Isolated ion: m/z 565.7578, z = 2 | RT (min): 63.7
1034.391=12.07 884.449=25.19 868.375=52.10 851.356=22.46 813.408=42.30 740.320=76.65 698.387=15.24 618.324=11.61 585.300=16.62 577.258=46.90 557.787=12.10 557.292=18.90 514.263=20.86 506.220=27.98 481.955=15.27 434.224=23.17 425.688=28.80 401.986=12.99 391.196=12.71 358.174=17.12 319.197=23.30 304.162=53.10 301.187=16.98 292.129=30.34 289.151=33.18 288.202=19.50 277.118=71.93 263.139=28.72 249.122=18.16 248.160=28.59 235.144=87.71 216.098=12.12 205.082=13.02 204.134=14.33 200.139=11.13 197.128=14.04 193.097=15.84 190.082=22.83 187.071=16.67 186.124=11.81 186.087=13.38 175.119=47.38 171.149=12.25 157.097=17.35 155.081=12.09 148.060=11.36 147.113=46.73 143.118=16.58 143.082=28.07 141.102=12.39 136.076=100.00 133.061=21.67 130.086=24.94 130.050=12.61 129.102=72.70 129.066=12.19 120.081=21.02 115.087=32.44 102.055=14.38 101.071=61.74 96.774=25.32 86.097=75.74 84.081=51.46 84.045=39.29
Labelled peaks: 175.119 y1 +R | 304.162 y2 +E | 506.220 y4 +SD | 577.258 y5 +A | 740.320 y6 +Y | 868.375 y7 +Q | 263.139 b2 +VY | 391.196 b3 +Q | 851.356 y7-17 | 425.688 y7-18^2+ | 235.144 a2 | 84.045 imm. E-18 | 101.071 imm. Q | 102.055 imm. E | 136.076 imm. Y
Best match: VYQYASDER
How sure: 0.99
Intensity explained: 38% | Backbone bonds with an ion: 6 of 8 | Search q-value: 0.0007 | Precursor neutral mass: 1129.501 Da | Residues whose order the peaks leave open: V1-Y2, S6-D7

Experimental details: Enzyme: trypsin. Acquired on Q Exactive with HCD.